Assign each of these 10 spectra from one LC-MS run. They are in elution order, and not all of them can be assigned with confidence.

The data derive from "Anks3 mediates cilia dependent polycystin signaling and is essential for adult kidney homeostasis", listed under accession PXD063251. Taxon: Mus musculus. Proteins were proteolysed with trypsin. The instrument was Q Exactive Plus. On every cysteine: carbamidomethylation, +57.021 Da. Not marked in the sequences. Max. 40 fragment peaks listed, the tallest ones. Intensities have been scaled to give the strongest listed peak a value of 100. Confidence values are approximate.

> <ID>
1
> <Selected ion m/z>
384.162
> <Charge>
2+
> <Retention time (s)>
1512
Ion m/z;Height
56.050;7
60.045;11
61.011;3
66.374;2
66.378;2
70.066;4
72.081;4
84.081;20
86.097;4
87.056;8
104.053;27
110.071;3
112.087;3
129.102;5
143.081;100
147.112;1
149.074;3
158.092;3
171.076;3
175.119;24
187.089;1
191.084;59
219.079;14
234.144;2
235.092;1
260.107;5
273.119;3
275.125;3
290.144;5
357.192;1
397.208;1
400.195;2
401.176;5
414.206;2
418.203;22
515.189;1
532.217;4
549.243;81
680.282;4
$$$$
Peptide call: M(ox)AMDAGR
Confidence in the match: 35%
Other candidates: none in contention
Peak assignments: 175.119 = y1, 418.203 = y4, 549.243 = y5, 275.125 = y5(2+), 219.079 = b2, 158.092 = y1-NH3, 400.195 = y4-H2O, 401.176 = y4-NH3, 532.217 = y5-NH3, 191.084 = a2, 104.053 = immonium M, 112.087 = immonium R-NH3

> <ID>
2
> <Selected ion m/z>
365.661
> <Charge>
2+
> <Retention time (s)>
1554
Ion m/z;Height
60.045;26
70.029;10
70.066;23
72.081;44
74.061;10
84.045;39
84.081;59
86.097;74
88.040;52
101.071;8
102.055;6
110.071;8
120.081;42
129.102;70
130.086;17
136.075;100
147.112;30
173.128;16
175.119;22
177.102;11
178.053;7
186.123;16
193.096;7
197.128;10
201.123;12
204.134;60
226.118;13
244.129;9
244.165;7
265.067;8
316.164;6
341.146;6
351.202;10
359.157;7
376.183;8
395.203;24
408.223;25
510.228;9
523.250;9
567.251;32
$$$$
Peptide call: unidentified

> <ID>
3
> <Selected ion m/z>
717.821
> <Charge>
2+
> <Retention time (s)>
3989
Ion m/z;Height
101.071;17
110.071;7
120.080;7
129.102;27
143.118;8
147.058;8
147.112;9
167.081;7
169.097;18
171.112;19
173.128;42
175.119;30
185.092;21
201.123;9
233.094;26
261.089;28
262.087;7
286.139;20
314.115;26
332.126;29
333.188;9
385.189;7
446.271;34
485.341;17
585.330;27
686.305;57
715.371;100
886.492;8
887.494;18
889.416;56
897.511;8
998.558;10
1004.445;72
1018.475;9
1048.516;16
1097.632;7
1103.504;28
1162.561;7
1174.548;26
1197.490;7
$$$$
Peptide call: no reliable match

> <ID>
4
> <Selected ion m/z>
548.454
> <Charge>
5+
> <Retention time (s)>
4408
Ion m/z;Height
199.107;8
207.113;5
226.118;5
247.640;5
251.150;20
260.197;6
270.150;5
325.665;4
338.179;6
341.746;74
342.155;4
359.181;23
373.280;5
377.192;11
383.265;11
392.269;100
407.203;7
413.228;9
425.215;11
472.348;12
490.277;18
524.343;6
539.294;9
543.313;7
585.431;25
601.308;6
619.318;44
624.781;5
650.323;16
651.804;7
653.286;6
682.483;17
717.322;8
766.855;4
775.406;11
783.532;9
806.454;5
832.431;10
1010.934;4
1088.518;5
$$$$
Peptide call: LHSSPQMAAQHNMVDDGSGGVEIW(ox)R
Confidence in the match: 99%
Other candidates: none in contention
Calculated monoisotopic mass: 2737.2337 Da | Bond coverage: 13 of 24 | Protein match: Scinderin (Scin, Q60604) | Position in protein: 378-402 | Order taken from the database: L1-H2, P5-Q6, M7-N12, D15-S18, W24-R25
Peak assignments: 377.192 = y2, 490.277 = y3, 619.318 = y4, 775.406 = y6, 832.431 = y7, 251.150 = b2, 338.179 = b3, 425.215 = b4, 650.323 = b6, 325.665 = b6(2+), 651.804 = b12(2+), 717.322 = b13(2+), 766.855 = b14(2+), 1010.934 = b20(2+), 359.181 = y2-H2O, 601.308 = y4-H2O, 407.203 = b4-H2O

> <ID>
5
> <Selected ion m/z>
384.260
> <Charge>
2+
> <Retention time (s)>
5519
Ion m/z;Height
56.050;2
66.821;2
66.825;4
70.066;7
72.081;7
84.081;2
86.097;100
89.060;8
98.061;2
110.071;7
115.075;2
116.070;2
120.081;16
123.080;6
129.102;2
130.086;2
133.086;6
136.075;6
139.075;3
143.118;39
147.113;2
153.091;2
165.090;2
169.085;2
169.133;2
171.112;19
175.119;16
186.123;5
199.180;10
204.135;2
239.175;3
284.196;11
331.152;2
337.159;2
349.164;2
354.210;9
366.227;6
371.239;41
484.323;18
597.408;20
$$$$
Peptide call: GLLLPVR
Confidence in the match: 45%
Other candidates: none in contention
Peak assignments: 175.119 = y1, 371.239 = y3, 484.323 = y4, 597.408 = y5, 171.112 = b2, 284.196 = b3, 354.210 = y3-NH3, 143.118 = a2, 70.066 = immonium P, 72.081 = immonium V, 86.097 = immonium L/I

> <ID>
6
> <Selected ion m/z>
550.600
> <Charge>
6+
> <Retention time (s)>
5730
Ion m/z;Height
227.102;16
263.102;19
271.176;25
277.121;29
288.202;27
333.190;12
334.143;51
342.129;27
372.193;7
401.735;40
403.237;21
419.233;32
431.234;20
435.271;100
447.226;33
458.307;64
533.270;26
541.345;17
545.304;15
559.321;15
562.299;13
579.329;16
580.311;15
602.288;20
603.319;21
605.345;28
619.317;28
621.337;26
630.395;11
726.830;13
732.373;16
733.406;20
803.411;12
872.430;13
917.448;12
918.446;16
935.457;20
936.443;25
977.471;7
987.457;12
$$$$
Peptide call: unknown

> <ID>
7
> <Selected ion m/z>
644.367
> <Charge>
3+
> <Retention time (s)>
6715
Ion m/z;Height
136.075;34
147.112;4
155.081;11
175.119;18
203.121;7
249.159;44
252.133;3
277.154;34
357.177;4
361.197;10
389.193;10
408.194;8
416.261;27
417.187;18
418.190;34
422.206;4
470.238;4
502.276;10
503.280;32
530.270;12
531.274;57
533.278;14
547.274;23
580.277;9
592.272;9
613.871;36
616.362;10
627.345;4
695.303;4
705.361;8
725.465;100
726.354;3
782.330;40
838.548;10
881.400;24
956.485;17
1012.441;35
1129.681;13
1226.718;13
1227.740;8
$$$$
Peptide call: unknown

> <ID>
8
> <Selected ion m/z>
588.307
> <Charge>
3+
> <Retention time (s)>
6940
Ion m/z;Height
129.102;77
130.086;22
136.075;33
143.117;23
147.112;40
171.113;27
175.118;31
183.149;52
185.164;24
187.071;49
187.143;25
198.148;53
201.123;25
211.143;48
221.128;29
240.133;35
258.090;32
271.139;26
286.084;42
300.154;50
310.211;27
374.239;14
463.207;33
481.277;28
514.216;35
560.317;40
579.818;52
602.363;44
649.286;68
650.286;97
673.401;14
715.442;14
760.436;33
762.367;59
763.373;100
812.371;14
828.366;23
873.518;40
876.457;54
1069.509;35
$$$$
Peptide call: none found

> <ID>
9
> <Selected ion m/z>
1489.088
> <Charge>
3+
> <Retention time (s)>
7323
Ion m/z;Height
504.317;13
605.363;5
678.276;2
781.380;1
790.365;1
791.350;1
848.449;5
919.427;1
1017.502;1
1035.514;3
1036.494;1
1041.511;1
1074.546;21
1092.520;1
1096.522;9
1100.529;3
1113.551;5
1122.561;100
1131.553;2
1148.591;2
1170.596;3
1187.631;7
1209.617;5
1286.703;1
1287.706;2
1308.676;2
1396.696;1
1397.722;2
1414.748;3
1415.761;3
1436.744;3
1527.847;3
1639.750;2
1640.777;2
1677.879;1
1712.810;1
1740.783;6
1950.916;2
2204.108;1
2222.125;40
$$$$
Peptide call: unidentified

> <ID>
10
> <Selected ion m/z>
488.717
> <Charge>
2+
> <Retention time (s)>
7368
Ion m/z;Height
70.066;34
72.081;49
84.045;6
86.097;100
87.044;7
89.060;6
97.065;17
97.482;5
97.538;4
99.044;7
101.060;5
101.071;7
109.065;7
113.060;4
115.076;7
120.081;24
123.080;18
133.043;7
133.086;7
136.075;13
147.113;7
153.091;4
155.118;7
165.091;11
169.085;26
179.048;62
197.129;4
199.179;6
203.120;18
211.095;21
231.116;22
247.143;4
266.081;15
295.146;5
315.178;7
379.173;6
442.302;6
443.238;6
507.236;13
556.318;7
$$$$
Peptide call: unidentified